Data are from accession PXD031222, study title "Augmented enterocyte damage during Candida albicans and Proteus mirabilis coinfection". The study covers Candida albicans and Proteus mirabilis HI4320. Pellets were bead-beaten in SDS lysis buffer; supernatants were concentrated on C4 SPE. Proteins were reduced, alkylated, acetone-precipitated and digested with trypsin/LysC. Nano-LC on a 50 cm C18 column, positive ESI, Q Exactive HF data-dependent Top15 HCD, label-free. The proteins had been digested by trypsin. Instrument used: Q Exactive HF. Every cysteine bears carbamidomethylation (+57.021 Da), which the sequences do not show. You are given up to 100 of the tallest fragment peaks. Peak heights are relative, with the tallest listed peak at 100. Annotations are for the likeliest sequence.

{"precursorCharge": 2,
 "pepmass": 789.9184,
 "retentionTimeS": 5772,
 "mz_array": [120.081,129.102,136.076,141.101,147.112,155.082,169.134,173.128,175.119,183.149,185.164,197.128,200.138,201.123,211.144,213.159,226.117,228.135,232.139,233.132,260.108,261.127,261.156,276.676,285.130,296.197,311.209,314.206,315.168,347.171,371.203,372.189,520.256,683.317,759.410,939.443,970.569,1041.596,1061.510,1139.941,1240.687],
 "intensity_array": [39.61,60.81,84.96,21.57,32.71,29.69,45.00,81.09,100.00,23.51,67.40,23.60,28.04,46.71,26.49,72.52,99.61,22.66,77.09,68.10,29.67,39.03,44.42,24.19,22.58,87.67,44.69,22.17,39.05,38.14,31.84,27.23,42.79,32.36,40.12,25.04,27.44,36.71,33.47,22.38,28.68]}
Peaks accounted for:
| m/z | ion |
|---|---|
| 147.11 | y1 |
| 261.16 | y2 |
| 520.26 | y4 |
| 683.32 | y5 |
| 939.44 | y8 |
| 213.16 | b2 |
| 314.21 | b3 |
| 129.10 | y1-18 |
| 371.20 | y3-18 |
| 372.19 | y3-17 |
| 296.20 | b3-18 |
| 185.16 | a2 |
| 315.17 | int. TVN |
| 136.08 | immonium Y |
Peptide: VLTVNLANAYMQNK
Probability: 0.99
Other possibilities: none
Elemental formula: C69H115N19O21S
Precursor mass error: -0.8 ppm
Intensity explained: 37%
Protein match: Beta-barrel assembly-enhancing protease (bepA, B4EY82)
Order not fixed by the main ion series: V1-L2, V4-L6, A7-A9, M11-Q12